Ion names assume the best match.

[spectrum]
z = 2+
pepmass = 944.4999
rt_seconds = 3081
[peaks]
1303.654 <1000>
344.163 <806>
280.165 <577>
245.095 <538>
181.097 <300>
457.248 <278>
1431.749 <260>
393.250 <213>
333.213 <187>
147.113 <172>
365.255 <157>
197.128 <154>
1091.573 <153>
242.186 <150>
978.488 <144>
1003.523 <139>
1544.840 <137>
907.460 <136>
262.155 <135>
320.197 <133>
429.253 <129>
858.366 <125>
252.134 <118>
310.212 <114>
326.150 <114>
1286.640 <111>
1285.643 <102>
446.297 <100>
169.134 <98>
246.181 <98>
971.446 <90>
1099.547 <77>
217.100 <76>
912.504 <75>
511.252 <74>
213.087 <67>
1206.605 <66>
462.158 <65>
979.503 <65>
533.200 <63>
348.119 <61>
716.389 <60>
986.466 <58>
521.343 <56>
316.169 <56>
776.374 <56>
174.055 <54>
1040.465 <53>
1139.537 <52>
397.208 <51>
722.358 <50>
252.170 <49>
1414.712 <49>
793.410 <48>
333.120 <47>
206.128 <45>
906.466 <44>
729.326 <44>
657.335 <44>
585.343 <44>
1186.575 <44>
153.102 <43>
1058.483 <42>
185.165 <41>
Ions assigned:
y1: 147.113
internal-PV-CO: 169.134
b2-CH4SO: 181.097
internal-PV: 197.128
internal-PD: 213.087
a2: 217.100
internal-IK: 242.186
b2: 245.095
y2: 246.181
b3-CH4SO: 280.165
internal-PVI: 310.212
a3: 316.169
b3-H2O: 326.150
internal-NW[+31.9898]: 333.120
y3: 333.213
b3: 344.163
internal-W[+31.9898]E: 348.119
b4-CH4SO: 393.250
internal-PDIA: 397.208
a4: 429.253
y4: 446.297
b4: 457.248
internal-PDIAN: 511.252
b5-CH4SO: 521.343
internal-ANW[+31.9898]E: 533.200
b5: 585.343
b11^2+: 657.335
internal-PDIANW[+31.9898]: 729.326
y6-NH3: 776.374
y6: 793.410
y7: 907.460
prec-CH4SO^2+: 912.504
y8: 978.488
y9: 1091.573
y10: 1206.605
y11-H2O: 1285.643
y11-NH3: 1286.640
y11: 1303.654
y12-NH3: 1414.712
y12: 1431.749
y13: 1544.840
Sequence: M[+15.9949]PVIKPDIANW[+31.9898]ELSVK, 90%
Mods: oxidation on M1 and dioxidation on W11
Mass error: +2.1 ppm
Explained intensity: 80%
Bonds covered: 14 of 15
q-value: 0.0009
Observed mass: 1886.985 Da

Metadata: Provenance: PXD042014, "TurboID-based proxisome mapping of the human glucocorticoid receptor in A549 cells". Sample organism: Homo sapiens. Recorded for this sample: strain: A549; material: cells; extract: streptavidin pull-down of biotinylated proteins. Proteins were proteolysed with trypsin. Mass spectrometer: Q Exactive HF. Fragmentation method: HCD.